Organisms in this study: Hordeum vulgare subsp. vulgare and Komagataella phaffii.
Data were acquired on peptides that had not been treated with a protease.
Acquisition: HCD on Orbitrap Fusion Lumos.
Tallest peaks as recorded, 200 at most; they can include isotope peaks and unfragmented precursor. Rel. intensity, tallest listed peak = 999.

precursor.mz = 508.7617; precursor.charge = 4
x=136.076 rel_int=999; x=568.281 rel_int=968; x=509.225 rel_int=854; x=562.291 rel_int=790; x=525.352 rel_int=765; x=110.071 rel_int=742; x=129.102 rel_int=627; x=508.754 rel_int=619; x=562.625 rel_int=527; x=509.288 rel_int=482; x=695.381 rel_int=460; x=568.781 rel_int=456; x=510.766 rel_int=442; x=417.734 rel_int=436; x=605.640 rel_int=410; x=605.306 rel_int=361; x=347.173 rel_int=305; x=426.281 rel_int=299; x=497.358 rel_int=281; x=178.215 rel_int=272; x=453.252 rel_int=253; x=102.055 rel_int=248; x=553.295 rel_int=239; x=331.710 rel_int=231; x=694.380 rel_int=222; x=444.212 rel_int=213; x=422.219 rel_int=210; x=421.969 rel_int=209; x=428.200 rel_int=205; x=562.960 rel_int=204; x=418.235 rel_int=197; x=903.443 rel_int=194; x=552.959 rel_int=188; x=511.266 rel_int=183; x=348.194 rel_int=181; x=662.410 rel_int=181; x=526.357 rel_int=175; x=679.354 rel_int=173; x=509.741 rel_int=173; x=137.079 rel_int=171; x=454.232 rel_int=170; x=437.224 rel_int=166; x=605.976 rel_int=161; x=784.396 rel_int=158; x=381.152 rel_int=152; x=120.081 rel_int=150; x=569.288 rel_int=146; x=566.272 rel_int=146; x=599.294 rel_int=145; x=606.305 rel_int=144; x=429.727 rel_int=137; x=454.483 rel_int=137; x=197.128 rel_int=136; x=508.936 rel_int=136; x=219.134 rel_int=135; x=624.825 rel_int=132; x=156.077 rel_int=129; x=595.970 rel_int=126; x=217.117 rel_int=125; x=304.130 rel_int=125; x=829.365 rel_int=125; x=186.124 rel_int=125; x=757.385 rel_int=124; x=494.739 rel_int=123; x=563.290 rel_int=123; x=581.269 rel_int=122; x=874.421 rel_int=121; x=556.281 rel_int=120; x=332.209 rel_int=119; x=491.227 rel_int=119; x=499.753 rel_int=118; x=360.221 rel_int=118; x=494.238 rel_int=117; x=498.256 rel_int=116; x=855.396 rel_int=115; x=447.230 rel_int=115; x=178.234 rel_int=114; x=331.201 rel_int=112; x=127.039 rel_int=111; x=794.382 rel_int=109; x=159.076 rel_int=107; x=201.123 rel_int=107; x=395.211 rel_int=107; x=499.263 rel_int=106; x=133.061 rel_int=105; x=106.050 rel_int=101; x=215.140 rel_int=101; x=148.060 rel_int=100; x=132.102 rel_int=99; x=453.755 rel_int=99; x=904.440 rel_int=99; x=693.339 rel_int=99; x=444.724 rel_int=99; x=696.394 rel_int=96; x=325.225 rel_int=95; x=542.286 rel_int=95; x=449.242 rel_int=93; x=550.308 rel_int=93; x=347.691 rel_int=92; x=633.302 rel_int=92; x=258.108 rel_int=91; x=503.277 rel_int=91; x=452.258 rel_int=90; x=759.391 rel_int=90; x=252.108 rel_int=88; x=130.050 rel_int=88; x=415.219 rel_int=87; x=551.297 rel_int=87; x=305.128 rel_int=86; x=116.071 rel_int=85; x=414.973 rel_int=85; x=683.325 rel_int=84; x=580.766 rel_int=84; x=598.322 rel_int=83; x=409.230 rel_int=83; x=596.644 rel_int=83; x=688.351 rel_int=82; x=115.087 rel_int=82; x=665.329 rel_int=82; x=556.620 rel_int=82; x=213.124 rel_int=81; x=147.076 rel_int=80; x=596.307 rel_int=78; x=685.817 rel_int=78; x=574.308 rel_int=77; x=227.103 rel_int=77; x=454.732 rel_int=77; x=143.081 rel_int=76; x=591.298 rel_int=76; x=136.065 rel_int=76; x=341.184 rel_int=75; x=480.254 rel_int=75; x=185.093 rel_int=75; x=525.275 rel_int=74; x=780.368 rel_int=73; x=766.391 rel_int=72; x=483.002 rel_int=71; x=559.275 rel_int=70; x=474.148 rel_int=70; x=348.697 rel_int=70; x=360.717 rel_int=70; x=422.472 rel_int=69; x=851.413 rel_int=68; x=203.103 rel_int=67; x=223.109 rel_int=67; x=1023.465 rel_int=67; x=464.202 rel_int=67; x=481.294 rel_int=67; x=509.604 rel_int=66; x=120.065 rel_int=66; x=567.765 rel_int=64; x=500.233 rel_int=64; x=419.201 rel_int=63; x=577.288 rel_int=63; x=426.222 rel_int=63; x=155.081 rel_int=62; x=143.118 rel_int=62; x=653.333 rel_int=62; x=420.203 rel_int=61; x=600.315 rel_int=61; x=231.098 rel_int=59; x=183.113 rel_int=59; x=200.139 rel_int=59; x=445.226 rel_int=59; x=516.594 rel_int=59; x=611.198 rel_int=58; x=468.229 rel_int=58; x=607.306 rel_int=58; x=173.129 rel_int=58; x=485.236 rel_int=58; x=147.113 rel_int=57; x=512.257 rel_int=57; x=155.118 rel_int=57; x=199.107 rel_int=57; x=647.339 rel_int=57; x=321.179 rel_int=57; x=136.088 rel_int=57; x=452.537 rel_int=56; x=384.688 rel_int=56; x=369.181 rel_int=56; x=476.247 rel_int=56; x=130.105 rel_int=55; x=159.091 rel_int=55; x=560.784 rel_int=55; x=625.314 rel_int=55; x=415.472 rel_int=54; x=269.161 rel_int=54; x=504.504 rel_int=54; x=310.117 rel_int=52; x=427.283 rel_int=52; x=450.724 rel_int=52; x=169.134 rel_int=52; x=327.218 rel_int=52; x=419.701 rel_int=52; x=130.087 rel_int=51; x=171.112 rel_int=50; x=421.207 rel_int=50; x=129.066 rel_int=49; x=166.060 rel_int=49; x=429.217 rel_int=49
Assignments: 102.055 imm(E); 106.050 y(1); 110.071 imm(H); 201.123 y(2)-H2O; 219.134 y(2); 252.108 internal GGH; 310.117 internal HGD; 327.218 b(3); 331.710 b(6)++; 332.209 b(6)++ M+1; 360.221 b(7)++; 381.152 internal HGDA; 417.734 b(8)++; 418.235 b(8)++ M+1; 426.281 b(4); 427.283 b(4) M+1; 449.242 y(9)++; 453.252 b(9)++; 453.755 b(9)++ M+1; 485.236 y(4); 497.358 a(5); 504.504 prec-NH3++++; 510.766 b(10)++; 511.266 b(10)++ M+1; 525.352 b(5); 526.357 b(5) M+1; 559.275 b(11)-H2O++; 562.291 b(17)+++; 562.625 b(17)+++ M+1; 562.960 b(17)+++ M+2; 563.290 b(17)+++ M+3; 568.281 b(11)++; 568.781 b(11)++ M+1; 569.288 b(11)++ M+2; 581.269 y(6)-H2O; 605.306 b(18)+++; 605.640 b(18)+++ M+1; 605.976 b(18)+++ M+2; 606.305 b(18)+++ M+3; 624.825 b(12)++; 653.333 b(13)++; 662.410 b(6); 685.817 y(14)++; 766.391 y(8)-H2O; 784.396 y(8)
Candidates, best first:
1) RAVVVHGDADDLGKGGHELS - 99%
Modified residues: none
Formula: C85H138N28O30
Monoisotopic mass: 2031.0134 Da
Error: +2.1 ppm
Backbone bonds with an ion: 15 of 19
Protein: Superoxide dismutase [Cu-Zn] (LOC123424819, F2DHH7)
Location: 114-133
Protein's organism: Hordeum vulgare
Neutral mass: 2031.018 Da
Order not shown by the fragments: R1-V3, K14-G16